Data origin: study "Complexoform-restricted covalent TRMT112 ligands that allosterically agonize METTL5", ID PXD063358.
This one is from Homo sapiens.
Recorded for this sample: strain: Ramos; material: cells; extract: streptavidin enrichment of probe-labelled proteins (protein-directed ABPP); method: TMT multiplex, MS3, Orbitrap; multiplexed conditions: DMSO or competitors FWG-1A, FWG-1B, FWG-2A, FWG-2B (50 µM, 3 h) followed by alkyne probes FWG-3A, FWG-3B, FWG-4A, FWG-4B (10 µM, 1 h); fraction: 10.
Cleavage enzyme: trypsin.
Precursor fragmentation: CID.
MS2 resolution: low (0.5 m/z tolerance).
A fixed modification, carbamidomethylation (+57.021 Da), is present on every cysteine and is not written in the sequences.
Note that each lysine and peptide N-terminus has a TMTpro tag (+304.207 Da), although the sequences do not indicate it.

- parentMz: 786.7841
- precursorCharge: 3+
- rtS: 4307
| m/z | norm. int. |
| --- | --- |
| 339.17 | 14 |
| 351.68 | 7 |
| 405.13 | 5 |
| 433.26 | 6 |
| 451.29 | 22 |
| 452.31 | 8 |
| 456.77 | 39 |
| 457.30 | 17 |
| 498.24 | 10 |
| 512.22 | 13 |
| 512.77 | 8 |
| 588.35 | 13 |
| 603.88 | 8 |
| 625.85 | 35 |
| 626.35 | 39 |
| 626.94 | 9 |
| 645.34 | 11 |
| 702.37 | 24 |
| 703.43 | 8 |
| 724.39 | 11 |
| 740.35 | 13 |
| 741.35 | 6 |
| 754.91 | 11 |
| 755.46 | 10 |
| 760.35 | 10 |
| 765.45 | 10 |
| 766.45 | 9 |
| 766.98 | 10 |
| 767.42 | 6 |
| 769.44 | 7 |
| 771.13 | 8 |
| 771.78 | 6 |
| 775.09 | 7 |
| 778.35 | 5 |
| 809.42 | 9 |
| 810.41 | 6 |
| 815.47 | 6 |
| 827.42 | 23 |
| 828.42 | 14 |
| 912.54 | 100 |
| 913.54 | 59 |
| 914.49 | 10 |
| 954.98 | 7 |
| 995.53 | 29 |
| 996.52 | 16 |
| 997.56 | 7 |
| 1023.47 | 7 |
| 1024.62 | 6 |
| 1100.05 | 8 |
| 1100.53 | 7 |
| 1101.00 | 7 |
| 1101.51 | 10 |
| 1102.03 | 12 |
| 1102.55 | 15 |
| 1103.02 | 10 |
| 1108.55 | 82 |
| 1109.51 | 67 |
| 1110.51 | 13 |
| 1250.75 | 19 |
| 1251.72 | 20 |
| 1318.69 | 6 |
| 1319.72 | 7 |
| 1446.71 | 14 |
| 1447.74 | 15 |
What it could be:
#1 QGSYSPALPLQPLGGHK	0.99
Modifications: only the fixed ones | Formula: C95[13C]14H174N24[15N]4O29 | Neutral mass: 2357.330 Da
Assigned peaks: 912.54 is y(6) | 1108.55 is b(8) | 1109.51 is b(8) iso1 | 913.54 is y(6) iso1 | 626.35 is y(9)²⁺ | 456.77 is y(6)²⁺ | 995.53 is b(7) | 702.37 is y(4) | 827.42 is b(5) | 451.29 is y(1) | 1250.75 is y(9) | 996.52 is b(7) iso1 | 1447.74 is b(11) iso1 | 828.42 is b(5) iso1 | 1446.71 is b(11) | 740.35 is b(4) | 588.35 is y(2) | 724.39 is b(11)²⁺ | 645.34 is y(3) | 498.24 is b(7)²⁺ | 809.42 is b(5)-H2O | 452.31 is y(1) iso1 | 703.43 is y(4) iso1 | 351.68 is y(4)²⁺ | 1023.47 is y(7)-NH3 | 1318.69 is b(10) | 815.47 is y(5) | 741.35 is b(4) iso1